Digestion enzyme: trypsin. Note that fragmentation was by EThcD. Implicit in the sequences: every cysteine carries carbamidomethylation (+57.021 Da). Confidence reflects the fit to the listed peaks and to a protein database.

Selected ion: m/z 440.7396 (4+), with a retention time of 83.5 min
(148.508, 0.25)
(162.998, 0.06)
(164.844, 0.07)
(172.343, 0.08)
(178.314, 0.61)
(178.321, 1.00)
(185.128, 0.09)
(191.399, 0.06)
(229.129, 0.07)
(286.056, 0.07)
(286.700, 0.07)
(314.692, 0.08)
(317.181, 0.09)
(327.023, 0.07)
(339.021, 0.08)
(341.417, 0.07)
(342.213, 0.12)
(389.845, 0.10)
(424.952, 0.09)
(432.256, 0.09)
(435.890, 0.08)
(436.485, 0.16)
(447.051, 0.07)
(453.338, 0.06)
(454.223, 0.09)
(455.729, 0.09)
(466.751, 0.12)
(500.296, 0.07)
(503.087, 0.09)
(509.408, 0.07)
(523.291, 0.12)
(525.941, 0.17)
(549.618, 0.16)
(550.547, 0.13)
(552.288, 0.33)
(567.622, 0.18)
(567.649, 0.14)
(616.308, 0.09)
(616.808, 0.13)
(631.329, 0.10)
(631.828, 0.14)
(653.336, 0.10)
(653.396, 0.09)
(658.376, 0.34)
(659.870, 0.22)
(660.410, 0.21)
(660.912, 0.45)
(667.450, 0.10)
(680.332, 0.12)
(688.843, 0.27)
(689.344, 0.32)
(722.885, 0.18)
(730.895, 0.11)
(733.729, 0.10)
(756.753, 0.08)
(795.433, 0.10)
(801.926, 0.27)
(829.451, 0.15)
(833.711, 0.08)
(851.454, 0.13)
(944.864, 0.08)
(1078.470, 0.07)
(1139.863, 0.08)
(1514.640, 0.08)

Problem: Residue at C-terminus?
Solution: R, arginine.

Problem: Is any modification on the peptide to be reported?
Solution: No reportable modification.

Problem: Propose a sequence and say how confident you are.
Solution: LADLVEHHLDTDLLR
Probability: 0.99

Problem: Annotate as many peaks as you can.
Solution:
185.128 → b2
317.181 → c3
436.485 → precursor-NH3⁴⁺
466.751 → c8²⁺
500.296 → z4
523.291 → c9²⁺
525.941 → y13³⁺
549.618 → y14³⁺
552.288 → z9²⁺
616.308 → y10-NH3²⁺
616.808 → z10²⁺
631.329 → c11²⁺
631.828 → c11²⁺ M+1
658.376 → c6
680.332 → b12²⁺
688.843 → c12²⁺
689.344 → c12²⁺ M+1
722.885 → z12²⁺
730.895 → y12²⁺
795.433 → c7
801.926 → c14²⁺
829.451 → z7